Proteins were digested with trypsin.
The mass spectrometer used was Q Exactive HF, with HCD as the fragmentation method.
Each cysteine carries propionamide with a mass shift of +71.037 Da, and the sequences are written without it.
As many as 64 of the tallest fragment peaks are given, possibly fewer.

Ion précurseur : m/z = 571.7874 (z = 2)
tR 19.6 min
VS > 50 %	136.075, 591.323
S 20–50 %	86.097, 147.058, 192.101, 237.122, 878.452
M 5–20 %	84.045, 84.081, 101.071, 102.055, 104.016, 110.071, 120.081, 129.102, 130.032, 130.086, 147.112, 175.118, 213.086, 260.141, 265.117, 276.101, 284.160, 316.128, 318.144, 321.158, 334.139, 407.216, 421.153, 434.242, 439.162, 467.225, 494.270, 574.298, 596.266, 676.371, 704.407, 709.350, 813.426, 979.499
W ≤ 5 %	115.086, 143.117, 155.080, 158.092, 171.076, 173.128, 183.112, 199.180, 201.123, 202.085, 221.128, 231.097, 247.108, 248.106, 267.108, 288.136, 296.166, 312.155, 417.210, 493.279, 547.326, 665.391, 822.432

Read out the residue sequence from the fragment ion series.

A precursor at m/z 571.7874 with charge 2+ means a neutral mass of 1141.560 Da.

Series: y; read from: C-terminus; start: water plus a proton (19.018):
y1 175.118: +156.100 = R
y? 494.270: +319.152 = possibly R + Y
y? 591.323: +97.053 = P
y? 704.407: +113.084 = L/I
y? 878.452: +174.045 = C(+71.04)
y? 979.499: +101.047 = T
What remains between the final y ion and the whole peptide (MH+)? 163.07 = Y

From a start of one proton (1.007), the b ions read from the N-terminal end:
b2 265.117: +264.110 = possibly T + Y
b3 439.162: +174.045 = C(+71.04)

Reading, N- to C-terminus: YTCLP(319.152 Da)R (unresolved stretches are given as masses). Each L may be isoleucine.

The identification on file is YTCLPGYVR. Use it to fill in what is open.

The gap of 319.152 is GYV, calculated 319.153.
Peptide mass: 1141.559 Da (calculated).

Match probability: 0.99
Fragment annotation: 175.118 = y1 +R, 494.270 = y4 +GYV, 591.323 = y5 +P, 296.166 = y5++, 704.407 = y6 +L, 878.452 = y7 +C, 979.499 = y8 +T, 265.117 = b2 +YT, 439.162 = b3 +C, 158.092 = y1-NH3, 574.298 = y5-NH3, 247.108 = b2-H2O, 421.153 = b3-H2O, 237.122 = a2, 155.080 = internal-PG, 248.106 = internal-TC-CO, 260.141 = internal-CL-CO, 276.101 = internal-TC, 288.136 = internal-CL, 318.144 = internal-PGY, 417.210 = internal-PGYV, 86.097 = Imm-L/I, 136.075 = Imm-Y